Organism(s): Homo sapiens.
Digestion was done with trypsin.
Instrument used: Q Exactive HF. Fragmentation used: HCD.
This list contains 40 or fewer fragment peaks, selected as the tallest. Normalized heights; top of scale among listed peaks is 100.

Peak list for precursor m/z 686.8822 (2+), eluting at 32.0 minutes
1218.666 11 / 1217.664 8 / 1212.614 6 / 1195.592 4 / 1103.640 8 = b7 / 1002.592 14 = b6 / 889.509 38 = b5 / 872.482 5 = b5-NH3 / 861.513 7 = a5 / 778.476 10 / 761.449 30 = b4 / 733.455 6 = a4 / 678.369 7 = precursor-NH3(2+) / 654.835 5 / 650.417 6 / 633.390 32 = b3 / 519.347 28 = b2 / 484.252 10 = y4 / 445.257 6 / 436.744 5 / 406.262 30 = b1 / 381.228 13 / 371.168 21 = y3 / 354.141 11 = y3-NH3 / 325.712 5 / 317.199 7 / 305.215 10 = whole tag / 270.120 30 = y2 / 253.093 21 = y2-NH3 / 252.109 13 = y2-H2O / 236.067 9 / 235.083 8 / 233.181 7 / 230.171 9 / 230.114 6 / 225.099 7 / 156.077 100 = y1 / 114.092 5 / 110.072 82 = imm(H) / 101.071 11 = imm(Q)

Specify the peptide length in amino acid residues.
Peptide length = 9 residues.

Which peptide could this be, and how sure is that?
  [TMTpro]-TLNQQLTNH (99%)

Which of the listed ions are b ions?
b1, b2, b3, b4, b5, b6 and b7.

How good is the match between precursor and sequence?
The mass error is +4.9 ppm, as the calculated m/z is 686.8788.

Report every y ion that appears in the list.
y1, y2, y3 and y4.